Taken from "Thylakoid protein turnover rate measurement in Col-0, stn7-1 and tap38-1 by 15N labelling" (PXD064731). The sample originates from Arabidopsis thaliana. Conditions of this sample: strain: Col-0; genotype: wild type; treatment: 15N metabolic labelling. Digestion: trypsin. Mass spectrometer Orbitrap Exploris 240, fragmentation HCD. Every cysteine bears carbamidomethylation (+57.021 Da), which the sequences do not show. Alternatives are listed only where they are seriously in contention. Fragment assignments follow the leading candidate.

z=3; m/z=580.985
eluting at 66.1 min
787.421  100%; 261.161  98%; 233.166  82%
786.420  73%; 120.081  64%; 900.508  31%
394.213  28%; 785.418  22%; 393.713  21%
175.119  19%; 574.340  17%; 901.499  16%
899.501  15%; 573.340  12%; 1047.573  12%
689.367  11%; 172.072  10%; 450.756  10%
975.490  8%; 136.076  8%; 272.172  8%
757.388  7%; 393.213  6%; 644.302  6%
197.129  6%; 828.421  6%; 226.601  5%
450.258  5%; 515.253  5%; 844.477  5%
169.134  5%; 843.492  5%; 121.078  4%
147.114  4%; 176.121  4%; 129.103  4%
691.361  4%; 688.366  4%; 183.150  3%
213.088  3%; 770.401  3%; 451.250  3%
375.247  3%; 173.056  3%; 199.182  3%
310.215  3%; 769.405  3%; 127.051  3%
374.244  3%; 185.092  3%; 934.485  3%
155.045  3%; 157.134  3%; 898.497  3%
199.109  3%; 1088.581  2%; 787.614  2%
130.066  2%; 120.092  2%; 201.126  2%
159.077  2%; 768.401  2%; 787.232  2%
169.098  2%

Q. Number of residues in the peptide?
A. A total of 16 residues.

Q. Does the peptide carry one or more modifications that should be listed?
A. No modifications to list.

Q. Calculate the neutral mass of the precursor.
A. Applying (m/z − 1.00728) × 3 yields 1739.933 Da.

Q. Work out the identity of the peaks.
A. {"y1 +R": 175.119, "y2 +P": 272.172, "y4 +NE": 515.253, "y5 +E": 644.302, "y6 +L": 757.388, "y7 +A": 828.421, "y8 +F": 975.490, "y9 +I": 1088.581, "b2 +GN": 172.072, "b2-NH3": 155.045, "immonium F": 120.081, "y1 M+1": 176.121}

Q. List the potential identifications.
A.
#1 GNITAPVIFALENEPR [secure, 99%]
Likely also present: IFLPDGLLDR (2+, m/z 579.83): b2 261.161, b3 374.244, y5 573.340, y6 688.366, y7 785.418, y8 898.497